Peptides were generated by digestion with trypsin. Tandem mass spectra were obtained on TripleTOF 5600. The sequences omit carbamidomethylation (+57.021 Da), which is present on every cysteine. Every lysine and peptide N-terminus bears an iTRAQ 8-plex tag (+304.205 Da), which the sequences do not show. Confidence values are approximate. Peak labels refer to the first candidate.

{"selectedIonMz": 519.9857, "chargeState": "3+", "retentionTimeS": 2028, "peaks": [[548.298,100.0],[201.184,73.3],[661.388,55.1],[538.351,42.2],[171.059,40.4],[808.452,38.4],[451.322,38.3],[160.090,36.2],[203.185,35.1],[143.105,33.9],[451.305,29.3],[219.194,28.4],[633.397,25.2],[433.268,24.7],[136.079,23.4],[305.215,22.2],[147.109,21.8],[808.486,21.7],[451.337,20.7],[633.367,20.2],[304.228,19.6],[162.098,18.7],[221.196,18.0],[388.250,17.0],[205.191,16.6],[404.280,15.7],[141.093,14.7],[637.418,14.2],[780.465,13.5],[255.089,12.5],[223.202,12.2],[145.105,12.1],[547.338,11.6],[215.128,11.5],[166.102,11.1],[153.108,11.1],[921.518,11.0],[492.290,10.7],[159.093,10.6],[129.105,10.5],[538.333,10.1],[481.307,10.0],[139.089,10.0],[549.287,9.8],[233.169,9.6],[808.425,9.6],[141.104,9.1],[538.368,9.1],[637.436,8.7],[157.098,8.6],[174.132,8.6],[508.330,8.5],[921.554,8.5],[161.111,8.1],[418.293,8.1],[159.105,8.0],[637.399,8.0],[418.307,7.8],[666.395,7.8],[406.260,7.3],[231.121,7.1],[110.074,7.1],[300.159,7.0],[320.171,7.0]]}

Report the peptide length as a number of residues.
8 amino acid residues.

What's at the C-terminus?
Residue: lysine (K).

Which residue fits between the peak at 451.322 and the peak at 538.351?
Here the gap is 87.029, a match for serine (S) with its residue mass of 87.032.

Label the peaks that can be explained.
305.22 [cleaved tag], 433.27 [b1], 451.32 [y1], 538.35 [y2], 548.30 [b2], 633.40 [a3], 637.42 [y3], 661.39 [b3], 808.45 [b4], 921.52 [b5]

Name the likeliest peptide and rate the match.
- QDLFIVSK (high)

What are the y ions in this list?
y1, y2 and y3.

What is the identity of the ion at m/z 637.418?
m/z: 637.418 | Ion: y3 | Description: the last 3 residues (VSK), charge 1+

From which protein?
Aldo-keto reductase family 1 member B1 (Akr1b1, P45376), residues 71 to 78.